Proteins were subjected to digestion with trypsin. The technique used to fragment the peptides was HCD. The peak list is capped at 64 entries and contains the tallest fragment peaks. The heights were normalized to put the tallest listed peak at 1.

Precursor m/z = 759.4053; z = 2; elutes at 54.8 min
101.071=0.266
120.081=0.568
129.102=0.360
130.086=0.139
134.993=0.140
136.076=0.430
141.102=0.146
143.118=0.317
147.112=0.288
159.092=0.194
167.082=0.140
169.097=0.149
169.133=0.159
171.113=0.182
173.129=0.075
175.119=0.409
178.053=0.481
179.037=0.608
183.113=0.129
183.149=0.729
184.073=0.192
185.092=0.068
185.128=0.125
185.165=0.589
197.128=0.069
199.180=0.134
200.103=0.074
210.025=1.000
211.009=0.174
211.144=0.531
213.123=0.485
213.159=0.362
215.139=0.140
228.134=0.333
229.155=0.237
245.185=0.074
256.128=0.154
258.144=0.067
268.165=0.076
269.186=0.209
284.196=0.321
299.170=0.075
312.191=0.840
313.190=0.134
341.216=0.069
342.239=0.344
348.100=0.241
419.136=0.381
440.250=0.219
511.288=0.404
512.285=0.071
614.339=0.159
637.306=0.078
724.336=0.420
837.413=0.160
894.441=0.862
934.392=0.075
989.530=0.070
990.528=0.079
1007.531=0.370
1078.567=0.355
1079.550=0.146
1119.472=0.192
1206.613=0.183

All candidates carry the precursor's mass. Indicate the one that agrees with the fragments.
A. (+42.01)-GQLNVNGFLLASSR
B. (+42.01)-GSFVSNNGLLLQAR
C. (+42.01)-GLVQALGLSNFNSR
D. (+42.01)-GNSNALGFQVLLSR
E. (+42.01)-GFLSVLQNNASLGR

C

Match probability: 0.99
Assigned peaks: 175.119 = y1, 637.306 = y5, 724.336 = y6, 837.413 = y7, 894.441 = y8, 1007.531 = y9, 1078.567 = y10, 1206.613 = y11, 213.123 = b2, 312.191 = b3, 440.250 = b4, 511.288 = b5, 185.128 = a2, 284.196 = a3, 258.144 = internal GLS, 299.170 = internal VQA, 341.216 = internal LVQ, 101.071 = imm. Q, 120.081 = imm. F